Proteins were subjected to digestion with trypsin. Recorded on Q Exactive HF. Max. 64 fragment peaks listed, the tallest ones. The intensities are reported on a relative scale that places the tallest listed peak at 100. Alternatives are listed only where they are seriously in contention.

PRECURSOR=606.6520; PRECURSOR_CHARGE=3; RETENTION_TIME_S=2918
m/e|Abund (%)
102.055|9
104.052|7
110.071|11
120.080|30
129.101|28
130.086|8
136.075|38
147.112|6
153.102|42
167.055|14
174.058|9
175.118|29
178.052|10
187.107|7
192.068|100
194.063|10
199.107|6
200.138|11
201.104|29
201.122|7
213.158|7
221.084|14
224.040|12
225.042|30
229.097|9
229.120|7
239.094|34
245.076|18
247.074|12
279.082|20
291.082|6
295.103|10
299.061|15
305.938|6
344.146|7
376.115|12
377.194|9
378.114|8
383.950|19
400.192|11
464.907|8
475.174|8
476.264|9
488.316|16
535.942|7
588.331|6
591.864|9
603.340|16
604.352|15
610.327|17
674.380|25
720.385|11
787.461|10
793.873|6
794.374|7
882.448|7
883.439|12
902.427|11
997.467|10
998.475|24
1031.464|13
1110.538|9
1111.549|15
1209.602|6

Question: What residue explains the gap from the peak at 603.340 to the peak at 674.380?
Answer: Peak-to-peak difference 71.040; matches alanine (A), residue mass 71.037.

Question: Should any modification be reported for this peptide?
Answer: Negative.

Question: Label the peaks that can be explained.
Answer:
mz,ion
175.118,y1 +R
488.316,y4 +VTI
603.340,y5 +D
674.380,y6 +A
787.461,y7 +I
400.192,b3 +ERN
610.327,b5 +PL
902.427,b7 +YE
1031.464,b8 +E
102.055,a1
136.075,Y immonium

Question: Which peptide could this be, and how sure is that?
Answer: ERNPLYEEIADVTIR (0.99)